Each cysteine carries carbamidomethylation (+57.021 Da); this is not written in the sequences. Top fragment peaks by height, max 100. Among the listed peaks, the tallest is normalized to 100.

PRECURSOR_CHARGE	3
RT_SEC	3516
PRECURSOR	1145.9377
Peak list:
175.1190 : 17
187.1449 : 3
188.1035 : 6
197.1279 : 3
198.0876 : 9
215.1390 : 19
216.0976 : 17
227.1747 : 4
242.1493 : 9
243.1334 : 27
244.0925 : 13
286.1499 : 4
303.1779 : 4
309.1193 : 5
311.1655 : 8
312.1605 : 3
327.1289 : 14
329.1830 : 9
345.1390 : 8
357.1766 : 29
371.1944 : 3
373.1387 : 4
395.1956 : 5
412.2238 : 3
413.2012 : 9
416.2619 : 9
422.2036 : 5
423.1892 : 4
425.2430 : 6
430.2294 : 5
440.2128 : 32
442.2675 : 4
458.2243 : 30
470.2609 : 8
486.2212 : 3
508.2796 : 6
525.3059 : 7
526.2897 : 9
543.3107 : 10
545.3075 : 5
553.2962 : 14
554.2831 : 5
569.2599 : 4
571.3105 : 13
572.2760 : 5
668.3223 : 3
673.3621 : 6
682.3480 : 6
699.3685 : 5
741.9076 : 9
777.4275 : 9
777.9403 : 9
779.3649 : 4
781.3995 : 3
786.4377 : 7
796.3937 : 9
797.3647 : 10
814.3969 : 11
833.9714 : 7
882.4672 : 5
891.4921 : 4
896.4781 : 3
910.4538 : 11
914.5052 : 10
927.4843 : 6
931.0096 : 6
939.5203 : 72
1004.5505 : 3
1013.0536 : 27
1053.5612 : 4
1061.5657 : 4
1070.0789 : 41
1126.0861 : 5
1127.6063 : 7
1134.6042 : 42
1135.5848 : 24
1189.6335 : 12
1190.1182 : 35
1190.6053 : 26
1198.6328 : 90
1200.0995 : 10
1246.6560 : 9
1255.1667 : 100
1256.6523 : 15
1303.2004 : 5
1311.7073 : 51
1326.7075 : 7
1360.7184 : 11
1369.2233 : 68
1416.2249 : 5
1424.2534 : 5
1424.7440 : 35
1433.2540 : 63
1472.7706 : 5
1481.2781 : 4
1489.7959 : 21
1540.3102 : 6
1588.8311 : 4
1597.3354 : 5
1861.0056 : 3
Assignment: LENTLQDIIQENFPNLARQANVQIQEIQR 99%
Chemical formula: C148H243N45O49 | Calculated monoisotopic mass: 3434.7906 Da | Precursor error: +0.2 ppm | Cleavages seen: 23 of 28 | Measured neutral mass: 3434.791 Da
Fragment matches: 175.12 (y1), 303.18 (y2), 416.26 (y3), 545.31 (y4), 673.36 (y5), 786.44 (y6), 914.51 (y7), 1127.61 (y9), 1326.71 (y11), 741.91 (y12(2+)), 777.43 (y13(2+)), 833.97 (y14(2+)), 939.52 (y16(2+)), 1013.05 (y17(2+)), 1070.08 (y18(2+)), 1134.60 (y19(2+)), 1255.17 (y21(2+)), 1311.71 (y22(2+)), 1369.22 (y23(2+)), 1433.25 (y24(2+)), 1489.80 (y25(2+)), 1540.31 (y26(2+)), 1597.34 (y27(2+)), 243.13 (b2), 357.18 (b3), 458.22 (b4), 571.31 (b5), 699.37 (b6), 814.40 (b7), 927.48 (b8), 286.15 (y2-17), 1861.01 (y16-17), 931.01 (y16-17(2+)), 1004.55 (y17-17(2+)), 1061.57 (y18-17(2+)), 1126.09 (y19-17(2+)), 1189.63 (y20-18(2+)), 1190.12 (y20-17(2+)), 1246.66 (y21-17(2+)), 1303.20 (y22-17(2+)), 1360.72 (y23-17(2+)), 1424.25 (y24-18(2+)), 1424.74 (y24-17(2+)), 1481.28 (y25-17(2+)), 1588.83 (y27-17(2+)), 440.21 (b4-18), 553.30 (b5-18), 554.28 (b5-17), 682.35 (b6-17), 796.39 (b7-18), 797.36 (b7-17), 910.45 (b8-17), 215.14 (a2), 329.18 (a3), 430.23 (a4), 543.31 (a5), 188.10 (internal-NT-28), 198.09 (internal-NT-18), 216.10 (internal-NT), 227.17 (internal-II), 242.15 (internal-LQ), 244.09 (internal-EN), 327.13 (internal-ENT-18), 345.14 (internal-ENT), 371.19 (internal-IQE), 470.26 (internal-LQDI)

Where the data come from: Experimental condition: run type: standard. The spectra were recorded with HCD fragmentation. The peptides are synthetic standards.